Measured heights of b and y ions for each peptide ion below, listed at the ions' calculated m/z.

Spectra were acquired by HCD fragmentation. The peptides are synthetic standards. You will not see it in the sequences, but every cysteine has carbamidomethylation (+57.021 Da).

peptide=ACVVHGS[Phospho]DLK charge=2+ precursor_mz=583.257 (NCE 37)
147.113 | 60 [y1]
232.075 | 100 [b2]
260.197 | 68 [y2]
331.143 | 43 [b3]
430.212 | 5 [b4]
567.271 | 9 [b5]
736.303 | 8 [y6]
835.371 | 3 [y7]
906.318 | 3 [b8]

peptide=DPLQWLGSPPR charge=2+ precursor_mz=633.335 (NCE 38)
175.119 | 17 [y1]
213.087 | 44 [b2]
272.172 | 9 [y2]
326.171 | 32 [b3]
369.224 | 38 [y3]
454.230 | 23 [b4]
456.257 | 14 [y4]
513.278 | 82 [y5]
626.362 | 75 [y6]
640.309 | 8 [b5]
812.441 | 100 [y7]
940.500 | 52 [y8]
1053.584 | 15 [y9]

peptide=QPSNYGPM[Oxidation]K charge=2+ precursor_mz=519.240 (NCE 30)
147.113 | 35 [y1]
294.148 | 9 [y2]
391.201 | 33 [y3]
406.684 | 4 [y7++]
448.222 | 100 [y4]
455.210 | 13 [y8++]
611.286 | 41 [y5]
725.329 | 11 [y6]
812.361 | 28 [y7]
891.367 | 4 [b8]
909.413 | 4 [y8]

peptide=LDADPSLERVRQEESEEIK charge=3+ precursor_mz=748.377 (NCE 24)
147.113 | 16 [y1]
229.118 | 8 [b2]
260.197 | 56 [y2]
300.155 | 2 [b3]
389.239 | 3 [y3]
415.182 | 54 [b4]
605.314 | 2 [y5]
626.836 | 2 [b11++]
701.868 | 10 [y11++]
734.357 | 10 [y6]
819.908 | 3 [b14++]
841.394 | 2 [b8]
914.974 | 95 [y15++]
927.945 | 8 [b16++]
992.466 | 100 [b17++]
1008.006 | 8 [y17++]
1049.008 | 30 [b18++]
1065.519 | 3 [y18++]

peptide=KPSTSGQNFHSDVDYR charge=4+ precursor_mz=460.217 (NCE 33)
157.097 | 2 [b3++]
175.119 | 11 [y1]
226.155 | 14 [b2]
313.187 | 3 [b3]
338.182 | 100 [y2]
414.235 | 10 [b4]
446.201 | 17 [y7++]
453.209 | 15 [y3]
501.267 | 7 [b5]
519.736 | 7 [y8++]
542.762 | 1 [b10++]
552.278 | 7 [y4]
558.288 | 13 [b6]
576.757 | 9 [y9++]
643.792 | 8 [b12++]
667.305 | 7 [y5]
669.297 | 4 [y11++]
686.347 | 4 [b7]
693.326 | 27 [b13++]
754.337 | 25 [y6]
891.396 | 11 [y7]
1038.464 | 1 [y8]